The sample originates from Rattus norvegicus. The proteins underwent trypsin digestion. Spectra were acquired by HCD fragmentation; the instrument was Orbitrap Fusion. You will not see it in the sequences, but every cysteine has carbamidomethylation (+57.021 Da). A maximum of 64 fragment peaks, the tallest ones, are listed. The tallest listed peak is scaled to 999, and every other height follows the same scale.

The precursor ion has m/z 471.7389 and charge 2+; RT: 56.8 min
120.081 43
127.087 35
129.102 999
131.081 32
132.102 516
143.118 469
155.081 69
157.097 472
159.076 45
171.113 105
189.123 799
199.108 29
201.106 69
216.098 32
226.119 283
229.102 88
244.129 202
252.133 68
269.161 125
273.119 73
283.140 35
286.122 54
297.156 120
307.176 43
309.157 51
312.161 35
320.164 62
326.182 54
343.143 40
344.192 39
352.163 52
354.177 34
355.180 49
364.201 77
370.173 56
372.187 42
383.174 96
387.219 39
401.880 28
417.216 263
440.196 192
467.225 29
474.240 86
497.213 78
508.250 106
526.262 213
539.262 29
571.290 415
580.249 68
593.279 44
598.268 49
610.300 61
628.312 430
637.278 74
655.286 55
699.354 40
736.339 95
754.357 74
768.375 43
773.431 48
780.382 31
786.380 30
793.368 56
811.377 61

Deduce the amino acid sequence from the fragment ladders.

The 2+ precursor ion, m/z 471.7389, has neutral mass 941.463 Da.

y ladder as read from the C-terminus, with water plus a proton (19.018) as the base:
y1 132.102: +113.084 = L/I
y2 189.123: +57.021 = G
y3 320.164: +131.041 = M
y4 417.216: +97.052 = P
y5 474.240: +57.024 = G
y6 571.290: +97.050 = P
y7 628.312: +57.022 = G
y8 699.354: +71.042 = A
y9 786.380: +87.026 = S
The last y ion falls 156.09 short of MH+, which corresponds to perhaps R, or G + V (order unknown)

b ions: N-terminus first, starting mass one proton (1.007):
b 157.097: +156.090 = perhaps R, or G + V (order unknown)
b 244.129: +87.032 = S
b 372.187: +128.058 = perhaps Q, or A + G (order unknown)
b 526.262: +154.075 = perhaps G + P (order unknown)
b 754.357: +228.095 = perhaps D + L/I, or E + V, or M + P, or N + N (order unknown)
b 811.377: +57.020 = G
Delta (MH+ - H2O - last b): 113.08 = L/I

So far the sequence reads [gap 156.090]SAGPGPMGL, with masses in place of the unread parts. I and L are not distinguished.

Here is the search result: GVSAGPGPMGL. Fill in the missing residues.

GV weighs 156.090, for the gap of 156.090.
The whole peptide comes to 941.464 Da, against 941.463 measured.

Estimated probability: 99%
Peak assignments:
  132.10 y1+
  189.12 y2+
  320.16 y3+
  417.22 y4+
  474.24 y5+
  571.29 y6+
  628.31 y7+
  699.35 y8+
  786.38 y9+
  157.10 b2+
  244.13 b3+
  372.19 b5+
  526.26 b7+
  754.36 b9+
  811.38 b10+
  171.11 y2-H2O+
  768.38 y9-H2O+
  226.12 b3-H2O+
  297.16 b4-H2O+
  354.18 b5-H2O+
  508.25 b7-H2O+
  736.34 b9-H2O+
  793.37 b10-H2O+
  129.10 a2+
  344.19 a5+
  127.09 internal GP-CO
  131.08 internal SA-CO
  155.08 internal GP
  159.08 internal SA
  201.11 internal PM-CO
  216.10 internal SAG
  229.10 internal PM
  252.13 internal PGP
  283.14 internal AGPG
  286.12 internal GPM
  309.16 internal GPGP
  343.14 internal GPMG
  383.17 internal PGPM
  440.20 internal PGPMG